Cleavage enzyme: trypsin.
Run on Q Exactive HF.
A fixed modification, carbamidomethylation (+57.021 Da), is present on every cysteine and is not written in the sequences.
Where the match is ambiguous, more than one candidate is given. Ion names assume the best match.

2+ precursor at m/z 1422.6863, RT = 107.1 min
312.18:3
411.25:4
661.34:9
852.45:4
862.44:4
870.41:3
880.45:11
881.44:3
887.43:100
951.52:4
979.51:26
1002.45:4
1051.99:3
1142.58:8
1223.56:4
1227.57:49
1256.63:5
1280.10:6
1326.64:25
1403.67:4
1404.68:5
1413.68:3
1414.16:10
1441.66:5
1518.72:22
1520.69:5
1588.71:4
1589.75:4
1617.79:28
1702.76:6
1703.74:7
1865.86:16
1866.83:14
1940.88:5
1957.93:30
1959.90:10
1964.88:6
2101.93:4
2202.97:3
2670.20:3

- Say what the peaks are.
  312.18,y2 +HR
411.25,y3 +V
661.34,y5 +SY
887.43,y7 +PE
1002.45,y8 +D
1227.57,y10 +PQ
1326.64,y11 +V
1441.66,y12 +D
1702.76,y14 +NF
1865.86,y15 +Y
1964.88,y16 +V
2101.93,y17 +H
1223.56,y21^2
1280.10,y22^2 +I
880.45,b9
979.51,b10 +V
1142.58,b11 +Y
1256.63,b12 +N
1403.67,b13 +F
1518.72,b14 +D
1617.79,b15 +V
1957.93,b18 +PQD
2670.20,b24
870.41,y7-NH3
862.44,b9-H2O
1940.88,b18-NH3
951.52,a10
1413.68,prec-H2O^2
1414.16,prec-NH3^2
1404.68,b13+i

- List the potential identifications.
  GLDISGVTHVYNFDVPQDPESYVHR (very high, 99%)

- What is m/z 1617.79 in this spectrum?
  m/z 1617.79 is identified as b15, representing the first 15 residues (GLDISGVTHVYNFDV), charge 1+.